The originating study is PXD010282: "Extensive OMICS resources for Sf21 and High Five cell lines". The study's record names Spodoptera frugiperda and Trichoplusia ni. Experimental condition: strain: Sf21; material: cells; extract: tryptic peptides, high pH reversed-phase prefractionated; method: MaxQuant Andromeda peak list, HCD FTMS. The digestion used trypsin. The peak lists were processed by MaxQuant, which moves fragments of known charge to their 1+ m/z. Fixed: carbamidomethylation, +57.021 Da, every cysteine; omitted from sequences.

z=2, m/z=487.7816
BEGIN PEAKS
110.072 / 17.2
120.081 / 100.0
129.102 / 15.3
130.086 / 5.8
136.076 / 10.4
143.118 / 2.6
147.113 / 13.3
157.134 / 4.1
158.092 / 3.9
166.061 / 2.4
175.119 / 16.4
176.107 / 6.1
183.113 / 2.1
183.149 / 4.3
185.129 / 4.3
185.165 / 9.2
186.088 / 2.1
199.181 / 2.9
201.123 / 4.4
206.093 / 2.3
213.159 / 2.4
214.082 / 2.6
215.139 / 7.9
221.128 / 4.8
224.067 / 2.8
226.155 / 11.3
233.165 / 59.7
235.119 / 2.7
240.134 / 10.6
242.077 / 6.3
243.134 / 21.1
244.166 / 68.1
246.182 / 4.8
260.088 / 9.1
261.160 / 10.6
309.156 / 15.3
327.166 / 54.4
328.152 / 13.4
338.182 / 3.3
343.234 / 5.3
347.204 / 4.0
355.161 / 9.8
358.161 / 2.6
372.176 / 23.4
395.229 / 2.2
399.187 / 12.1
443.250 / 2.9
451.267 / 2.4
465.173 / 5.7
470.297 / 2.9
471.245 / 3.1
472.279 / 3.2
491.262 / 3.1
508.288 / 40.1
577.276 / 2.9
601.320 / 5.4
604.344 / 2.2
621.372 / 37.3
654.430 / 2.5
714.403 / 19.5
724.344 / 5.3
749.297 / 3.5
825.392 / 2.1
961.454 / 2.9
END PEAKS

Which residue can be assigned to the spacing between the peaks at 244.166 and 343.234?
The residue mass of valine (V) is 99.068, which matches the gap of 99.068.

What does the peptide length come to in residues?
Length: 8 residues.

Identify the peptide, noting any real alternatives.
FILEEVPK
Probability: 0.99

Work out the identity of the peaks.
120.081 is F immonium | 129.102 is y1-H2O | 130.086 is y1-NH3 | 147.113 is y1 | 226.155 is y2-H2O | 233.165 is a2 | 244.166 is y2 | 261.160 is b2 | 343.234 is y3 | 358.161 is int(EEV) | 372.176 is int(LEE) | 471.245 is int(LEEV) | 472.279 is y4 | 601.320 is y5 | 714.403 is y6

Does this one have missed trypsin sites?
Missed sites: 0.

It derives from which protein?
Uncharacterized protein LOC118276972 (LOC118276972, A0A9R0EQR7, Spodoptera frugiperda), residues 154 to 161; it is shared, with other genes numbering 4.

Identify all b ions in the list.
b2.